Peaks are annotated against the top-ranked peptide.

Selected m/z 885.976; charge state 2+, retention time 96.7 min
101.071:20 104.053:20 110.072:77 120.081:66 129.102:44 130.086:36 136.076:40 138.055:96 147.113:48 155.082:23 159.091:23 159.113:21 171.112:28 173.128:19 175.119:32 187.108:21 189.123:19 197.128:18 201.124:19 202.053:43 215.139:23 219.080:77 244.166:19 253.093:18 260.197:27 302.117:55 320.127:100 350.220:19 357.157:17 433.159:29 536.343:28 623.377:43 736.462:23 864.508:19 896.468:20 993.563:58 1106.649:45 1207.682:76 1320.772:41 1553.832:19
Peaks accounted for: 320.127 = b3+, 219.080 = b2+, 1207.682 = y10+, 993.563 = y8+, 302.117 = b3-H2O+, 147.113 = y1+, 1106.649 = y9+, 129.102 = y1-H2O+, 623.377 = y5+, 1320.772 = y11+, 136.076 = imm. Y, 130.086 = y1-NH3+, 433.159 = b4-H2O+, 536.343 = y4+, 260.197 = y2+, 215.139 = internal LT, 155.082 = b2-CH4SO+, 736.462 = y6+, 101.071 = imm. Q, 104.053 = imm. M, 201.124 = internal LS, 173.128 = internal LS-CO, 864.508 = y7+, 197.128 = internal LT-H2O
Call: AM[Oxidation]TMLTIEQLSYLLK [very strong]
Elemental formula: C79H135N17O24S2
Calculated monoisotopic mass: 1769.9307 Da
Share of listed intensity explained: 63%
Backbone bonds with an ion: 12 of 14
Neutral mass: 1769.937 Da
Residues whose order the peaks leave open: A1-M2, Y12-L13

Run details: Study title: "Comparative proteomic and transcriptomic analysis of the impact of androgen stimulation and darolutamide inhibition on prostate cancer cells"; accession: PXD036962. Sampled organism(s): Homo sapiens. Digestion protease: trypsin. The fragmentation method was HCD, and the measurements were made on Q Exactive Plus.